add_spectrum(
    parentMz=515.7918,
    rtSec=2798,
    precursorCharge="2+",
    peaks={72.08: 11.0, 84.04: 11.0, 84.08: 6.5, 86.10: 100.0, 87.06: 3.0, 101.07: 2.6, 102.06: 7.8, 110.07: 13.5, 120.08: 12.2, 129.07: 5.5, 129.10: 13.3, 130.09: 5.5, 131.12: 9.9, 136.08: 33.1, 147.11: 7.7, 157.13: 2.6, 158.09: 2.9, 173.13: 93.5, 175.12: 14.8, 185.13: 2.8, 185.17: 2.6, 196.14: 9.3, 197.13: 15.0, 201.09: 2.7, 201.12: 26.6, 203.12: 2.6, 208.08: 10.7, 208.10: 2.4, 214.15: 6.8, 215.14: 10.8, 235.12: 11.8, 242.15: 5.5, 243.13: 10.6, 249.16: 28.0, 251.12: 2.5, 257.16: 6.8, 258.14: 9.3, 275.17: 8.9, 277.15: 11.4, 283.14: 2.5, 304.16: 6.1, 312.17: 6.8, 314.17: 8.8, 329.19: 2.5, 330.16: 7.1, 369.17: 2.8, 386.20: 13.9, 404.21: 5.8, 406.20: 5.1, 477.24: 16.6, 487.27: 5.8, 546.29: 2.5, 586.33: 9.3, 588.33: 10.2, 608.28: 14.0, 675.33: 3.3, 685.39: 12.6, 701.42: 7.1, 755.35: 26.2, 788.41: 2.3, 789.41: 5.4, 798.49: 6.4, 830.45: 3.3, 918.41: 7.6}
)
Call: SLEIAIEQK
Reliability: 0.99
Mods: none; Calculated monoisotopic mass: 1029.5706 Da; Mass error: -1.5 ppm; Matched intensity: 52%; Backbone bonds with an ion: 6 of 8; Organism: Felis catus; Precursor neutral mass: 1029.569 Da
What each peak is: 147.11 -> y1; 275.17 -> y2; 404.21 -> y3; 588.33 -> y5; 701.42 -> y6; 830.45 -> y7; 201.12 -> b2; 330.16 -> b3; 129.10 -> y1-H2O; 130.09 -> y1-NH3; 257.16 -> y2-H2O; 258.14 -> y2-NH3; 386.20 -> y3-H2O; 173.13 -> a2; 157.13 -> IA-CO internal; 185.13 -> IA internal; 215.14 -> LE-CO internal; 243.13 -> LE internal; 314.17 -> EIA internal; 84.04 -> E-H2O immonium; 84.08 -> K-NH3 immonium; 86.10 -> L/I immonium; 101.07 -> Q immonium; 102.06 -> E immonium

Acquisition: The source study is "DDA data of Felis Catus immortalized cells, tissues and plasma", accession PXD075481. Material from Felis catus was analysed. Sample details: material: brain tissue; health: healthy. Protease for the digest: trypsin. Instrument: Q Exactive HF (fragmentation by HCD).